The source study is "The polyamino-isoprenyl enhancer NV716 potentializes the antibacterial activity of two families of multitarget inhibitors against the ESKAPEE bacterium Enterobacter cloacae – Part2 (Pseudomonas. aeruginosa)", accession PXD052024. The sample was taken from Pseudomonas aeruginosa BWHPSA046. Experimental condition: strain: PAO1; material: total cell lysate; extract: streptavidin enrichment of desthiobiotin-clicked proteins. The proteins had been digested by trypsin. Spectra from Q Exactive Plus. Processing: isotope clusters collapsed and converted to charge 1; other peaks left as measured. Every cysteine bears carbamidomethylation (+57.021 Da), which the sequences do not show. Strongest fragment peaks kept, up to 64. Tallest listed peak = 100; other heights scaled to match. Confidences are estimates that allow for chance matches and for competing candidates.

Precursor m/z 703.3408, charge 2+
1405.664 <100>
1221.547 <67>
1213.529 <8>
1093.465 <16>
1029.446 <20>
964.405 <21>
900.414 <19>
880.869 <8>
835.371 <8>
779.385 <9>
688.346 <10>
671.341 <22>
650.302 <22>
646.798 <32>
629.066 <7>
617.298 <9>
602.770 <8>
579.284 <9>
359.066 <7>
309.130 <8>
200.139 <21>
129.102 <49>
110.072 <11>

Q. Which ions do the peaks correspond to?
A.
617.298  y5
688.346  y6 +A
835.371  y7 +M[+15.9949]
964.405  y8 +E
1093.465  y9 +E
1221.547  y10 +K
646.798  y11^2 +A
602.770  y10-NH3^2
900.414  b8-NH3
1029.446  b9-NH3
1213.529  b11-H2O
671.341  precursor-CH4SO^2
1405.664  precursor
200.139  int AK

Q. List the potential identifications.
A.
* IAKEEM[+15.9949]AQENAR (confidence 99%)

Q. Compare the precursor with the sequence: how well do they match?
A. The error is +0.2 ppm relative to the theoretical m/z of 703.3406.